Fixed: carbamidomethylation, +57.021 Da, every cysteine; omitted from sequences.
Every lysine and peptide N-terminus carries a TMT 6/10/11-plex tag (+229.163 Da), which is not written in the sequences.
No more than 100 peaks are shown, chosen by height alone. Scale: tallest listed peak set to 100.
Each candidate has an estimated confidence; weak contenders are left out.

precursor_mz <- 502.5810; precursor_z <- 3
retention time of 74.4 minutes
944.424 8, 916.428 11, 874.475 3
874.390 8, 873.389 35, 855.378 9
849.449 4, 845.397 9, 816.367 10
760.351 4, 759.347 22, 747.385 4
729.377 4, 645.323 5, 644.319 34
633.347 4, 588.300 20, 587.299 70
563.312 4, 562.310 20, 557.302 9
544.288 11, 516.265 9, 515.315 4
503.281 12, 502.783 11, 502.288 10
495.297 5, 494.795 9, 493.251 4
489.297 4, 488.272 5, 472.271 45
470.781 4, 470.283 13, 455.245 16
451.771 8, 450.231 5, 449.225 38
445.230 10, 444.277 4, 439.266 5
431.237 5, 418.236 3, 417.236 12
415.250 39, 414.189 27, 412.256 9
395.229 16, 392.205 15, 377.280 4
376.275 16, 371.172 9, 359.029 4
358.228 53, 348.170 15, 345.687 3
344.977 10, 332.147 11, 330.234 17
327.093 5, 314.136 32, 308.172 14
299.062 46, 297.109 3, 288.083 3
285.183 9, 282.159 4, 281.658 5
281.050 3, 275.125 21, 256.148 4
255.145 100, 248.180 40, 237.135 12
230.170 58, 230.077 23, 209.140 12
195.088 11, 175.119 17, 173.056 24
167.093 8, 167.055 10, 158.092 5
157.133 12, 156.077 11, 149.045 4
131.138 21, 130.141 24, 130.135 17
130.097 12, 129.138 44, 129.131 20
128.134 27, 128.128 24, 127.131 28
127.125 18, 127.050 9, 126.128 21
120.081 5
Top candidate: QGGDGDGGALGHHV
How sure: 99%
Mods: only the fixed ones
Formula: C59[13C]4H97N20[15N]O22
Intensity explained: 68%
Protein's organism: Homo sapiens
Cleavage: one end was not made by the enzyme
Annotation: reporter = 126.128; reporter = 127.125; reporter = 127.131; reporter = 128.128; reporter = 128.134; reporter = 129.131; reporter = 129.138; reporter = 130.135; reporter = 130.141; reporter = 131.138; internal GH-CO = 167.093; internal GD = 173.056; internal GH = 195.088; internal GGD = 230.077; tag ion = 230.170; y2-H2O = 237.135; y2 = 255.145; y2 iso1 = 256.148; internal HH = 275.125; y5 2+ = 281.658; y5 2+ iso1 = 282.159; internal DGD = 288.083; internal LGH = 308.172; a1 = 330.234; internal GHH = 332.147; y7 2+ = 345.687; b1 = 358.228; y3 = 392.205; b2 = 415.250; a3 = 444.277; internal LGHH = 445.230; y4 = 449.225; y4 iso1 = 450.231; b3-NH3 = 455.245; b3 = 472.271; y5 = 562.310; y5 iso1 = 563.312; b4 = 587.299; b4 iso1 = 588.300; y6 = 633.347; b5 = 644.319; b5 iso1 = 645.323; y8 = 747.385; b6 = 759.347; b6 iso1 = 760.351; b7 = 816.367; a8 = 845.397; b8-H2O = 855.378; b8 = 873.389; b8 iso1 = 874.390; a9 = 916.428; b9 = 944.424

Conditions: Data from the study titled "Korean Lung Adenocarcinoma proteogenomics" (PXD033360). organism=Homo sapiens. Sample conditions: material: lung tissue; clinical group: never-smoker lung adenocarcinoma without EGFR or ALK alteration; extract: tryptic peptides, high-pH reversed-phase fraction, global proteome; fraction: 4. Peptides were generated by digestion with trypsin. Fragmentation by HCD; spectra measured on Q Exactive.